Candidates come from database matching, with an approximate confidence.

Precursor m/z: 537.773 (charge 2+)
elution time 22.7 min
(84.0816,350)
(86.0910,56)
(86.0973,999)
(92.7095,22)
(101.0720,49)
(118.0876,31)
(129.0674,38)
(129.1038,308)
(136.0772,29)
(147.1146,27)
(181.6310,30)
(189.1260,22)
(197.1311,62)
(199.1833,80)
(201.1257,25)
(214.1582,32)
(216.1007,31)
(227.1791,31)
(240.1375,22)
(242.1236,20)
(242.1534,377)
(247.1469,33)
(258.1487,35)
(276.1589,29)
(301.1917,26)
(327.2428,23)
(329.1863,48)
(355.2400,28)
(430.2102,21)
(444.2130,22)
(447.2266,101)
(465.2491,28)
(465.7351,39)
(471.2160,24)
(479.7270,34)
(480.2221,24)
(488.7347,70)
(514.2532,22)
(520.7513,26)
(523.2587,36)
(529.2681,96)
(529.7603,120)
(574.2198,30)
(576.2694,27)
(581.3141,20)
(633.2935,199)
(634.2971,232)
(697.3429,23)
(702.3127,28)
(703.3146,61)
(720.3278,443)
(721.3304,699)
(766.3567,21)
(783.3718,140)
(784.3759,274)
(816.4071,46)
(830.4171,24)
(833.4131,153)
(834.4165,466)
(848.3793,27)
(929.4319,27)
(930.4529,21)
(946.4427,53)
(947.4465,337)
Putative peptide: GAILSGEGNEK
Chance of being right: 0.99
Modified residues: none | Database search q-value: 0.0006 | Measured neutral mass: 1073.531 Da | Order not fixed by the main ion series: G1-A2, G8-N9
Peaks accounted for: 147.1146 -> y1 +K; 276.1589 -> y2 +E; 447.2266 -> y4 +GN; 576.2694 -> y5 +E; 633.2935 -> y6 +G; 720.3278 -> y7 +S; 833.4131 -> y8 +L; 129.0674 -> b2 +GA; 242.1534 -> b3 +I; 355.2400 -> b4 +L; 129.1038 -> y1-H2O; 258.1487 -> y2-H2O; 702.3127 -> y7-H2O; 101.0720 -> a2; 214.1582 -> a3; 327.2428 -> a4; 529.2681 -> prec-NH3++; 84.0816 -> immonium K-NH3; 86.0973 -> immonium L/I

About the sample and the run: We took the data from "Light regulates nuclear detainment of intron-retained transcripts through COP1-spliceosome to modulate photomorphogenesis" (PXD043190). The biological source of the sample is Arabidopsis thaliana. Recorded for this sample: genotype: DCS2 overexpression (YFP tag); treatment: immunoprecipitation bait DCS2 (YFP tag). The digesting enzyme was trypsin. The mass spectrometer used was Orbitrap Fusion, with HCD as the fragmentation method.